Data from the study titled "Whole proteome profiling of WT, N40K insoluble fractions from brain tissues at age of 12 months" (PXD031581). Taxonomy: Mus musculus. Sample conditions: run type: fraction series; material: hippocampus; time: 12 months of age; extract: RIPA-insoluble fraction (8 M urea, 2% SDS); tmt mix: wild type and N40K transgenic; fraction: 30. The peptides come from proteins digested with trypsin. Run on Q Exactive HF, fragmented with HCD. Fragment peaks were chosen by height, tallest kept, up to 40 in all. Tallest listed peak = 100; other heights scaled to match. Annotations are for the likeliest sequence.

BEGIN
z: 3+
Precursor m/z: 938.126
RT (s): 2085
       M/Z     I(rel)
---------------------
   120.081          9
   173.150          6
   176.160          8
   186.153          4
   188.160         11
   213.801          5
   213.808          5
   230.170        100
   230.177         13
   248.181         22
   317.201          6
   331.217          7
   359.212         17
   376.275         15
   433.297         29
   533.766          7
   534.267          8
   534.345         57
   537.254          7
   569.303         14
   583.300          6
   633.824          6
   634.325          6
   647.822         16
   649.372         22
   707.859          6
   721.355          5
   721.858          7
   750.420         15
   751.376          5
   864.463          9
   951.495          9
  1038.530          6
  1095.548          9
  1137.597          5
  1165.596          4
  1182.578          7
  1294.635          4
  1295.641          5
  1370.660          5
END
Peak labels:
y1 +K(+229.16): 376.28
y2 +G: 433.30
y9: 1165.60
y9(2+): 583.30
y10 +E: 1294.64
y10(2+): 647.82
b1 +(+229.16)-E: 359.21
a1: 331.22
whole tag: 230.17
y10+i: 1295.64
ID: (+229.16)-ERETGRENTDTEPSMSCINGK(+229.16), high, 85%; none of these, very low, 15%
PTMs: a TMT 6/10/11-plex tag on the N-terminus and a TMT 6/10/11-plex tag on K21
Monoisotopic mass: 2811.3533 Da
Explained intensity: 40%
Organism: Mus musculus
Precursor neutral mass: 2811.356 Da
Order taken from the database: R2-T11, P13-N19